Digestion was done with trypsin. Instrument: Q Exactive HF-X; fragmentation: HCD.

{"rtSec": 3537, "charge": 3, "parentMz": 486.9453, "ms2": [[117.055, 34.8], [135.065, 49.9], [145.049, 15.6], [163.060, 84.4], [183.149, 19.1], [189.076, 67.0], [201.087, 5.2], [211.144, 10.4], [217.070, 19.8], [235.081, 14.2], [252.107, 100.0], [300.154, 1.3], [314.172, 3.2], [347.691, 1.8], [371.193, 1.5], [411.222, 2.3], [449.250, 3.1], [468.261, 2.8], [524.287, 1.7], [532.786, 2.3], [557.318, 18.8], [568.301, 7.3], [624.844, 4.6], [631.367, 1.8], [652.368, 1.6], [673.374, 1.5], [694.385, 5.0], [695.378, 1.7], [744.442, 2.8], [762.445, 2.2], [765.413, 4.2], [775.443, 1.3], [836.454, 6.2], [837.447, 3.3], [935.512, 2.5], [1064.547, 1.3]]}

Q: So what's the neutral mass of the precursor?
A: 1457.814 Da, obtained as 3 × (m/z − 1.00728).

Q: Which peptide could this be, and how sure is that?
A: LPLAEVAAHPWVR
Certainty: very high

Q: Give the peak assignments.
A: a2 (183.15) | b2 (211.14) | y5 2+ (347.69) | y12 3+ (449.25) | y8 2+ (468.26) | y9 2+ (532.79) | y4 (557.32) | y10 2+ (568.30) | y11 2+ (624.84) | y12 2+ (673.37) | y5 (694.39) | y6 (765.41) | y7 (836.45) | y8 (935.51) | y9 (1064.55)